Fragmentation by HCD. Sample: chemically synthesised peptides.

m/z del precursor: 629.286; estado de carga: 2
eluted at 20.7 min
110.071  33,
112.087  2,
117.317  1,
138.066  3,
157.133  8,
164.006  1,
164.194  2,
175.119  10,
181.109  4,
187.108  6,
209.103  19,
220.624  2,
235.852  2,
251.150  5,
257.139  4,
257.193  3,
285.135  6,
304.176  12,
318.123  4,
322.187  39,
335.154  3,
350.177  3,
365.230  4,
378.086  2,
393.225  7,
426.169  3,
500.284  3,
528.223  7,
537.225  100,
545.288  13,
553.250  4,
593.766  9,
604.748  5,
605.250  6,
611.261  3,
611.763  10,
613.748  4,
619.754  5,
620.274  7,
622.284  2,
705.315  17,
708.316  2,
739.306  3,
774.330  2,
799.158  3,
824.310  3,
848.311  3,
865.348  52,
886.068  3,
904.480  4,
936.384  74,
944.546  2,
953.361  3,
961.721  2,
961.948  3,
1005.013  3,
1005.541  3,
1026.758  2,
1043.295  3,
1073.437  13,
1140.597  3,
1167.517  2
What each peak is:
ion	m/z
immonium H	110.071
immonium R-NH3	112.087
a2	157.133
y1	175.119
int HA-CO	181.109
int HA	209.103
int LH	251.150
b3-H2O	304.176
y2-NH3	318.123
b3	322.187
y2	335.154
a4	365.230
b4	393.225
y8++	537.225
y4	545.288
b5	553.250
y9++	593.766
precursor-H2O++	620.274
y5	705.315
y6-NH3	848.311
y6	865.348
y7	936.384
y8	1073.437
Call: ALHAC(cam)C(cam)PIC(cam)R, 99%
Modified residues: carbamidomethylation on C5, carbamidomethylation on C6 and carbamidomethylation on C9
Calculated mass: 1256.5577 Da
Share of listed intensity explained: 77%
Cleavages seen: 8 of 9
Observed mass: 1256.557 Da
Order not shown by the fragments: P7-I8